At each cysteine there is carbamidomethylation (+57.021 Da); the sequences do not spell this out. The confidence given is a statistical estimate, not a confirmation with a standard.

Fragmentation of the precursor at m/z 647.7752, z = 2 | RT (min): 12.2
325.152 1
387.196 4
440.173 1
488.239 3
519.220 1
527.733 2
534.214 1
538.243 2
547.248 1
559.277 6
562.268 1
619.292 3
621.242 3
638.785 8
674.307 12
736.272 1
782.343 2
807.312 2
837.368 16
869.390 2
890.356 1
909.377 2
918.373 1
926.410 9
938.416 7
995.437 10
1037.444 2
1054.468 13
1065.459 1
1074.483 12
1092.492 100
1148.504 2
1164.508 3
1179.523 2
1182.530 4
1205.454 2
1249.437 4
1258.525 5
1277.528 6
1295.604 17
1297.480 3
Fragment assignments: 387.196 y3; 440.173 b5-H2O; 488.239 y4; 534.214 int PGTYD; 538.243 y10-NH3++; 559.277 y5; 621.242 b6; 674.307 y6; 736.272 b7; 807.312 b8; 837.368 y7; 890.356 b9-H2O; 938.416 y8; 995.437 y9; 1074.483 y10-H2O; 1092.492 y10; 1179.523 y11
Interpretation: DSPGTYDATPDR
Confidence: almost certain, 99%
Other possibilities: n/a
Mods: none; Chemical formula: C53H79N15O23; Calculated mass: 1293.5473 Da; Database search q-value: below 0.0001; From protein: Jacalin-type lectin domain-containing protein (PDIGIT_LOCUS12152, A0A9W4UPD7); Position in protein: 231-242; Species: Periconia digitata
Probable co-eluting peptide: IQQGSYGCLNR [z=2] - 619.292 y5; 869.390 y7; 926.410 y8; 1054.468 y9; 1182.530 y10

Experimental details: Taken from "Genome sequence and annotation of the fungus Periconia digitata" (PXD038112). The specimen is from Periconia digitata. Recorded for this sample: strain: Y3 (CNCM I-4278); material: mycelium. Cleaved with trypsin. Measurements were performed with timsTOF Pro as the instrument.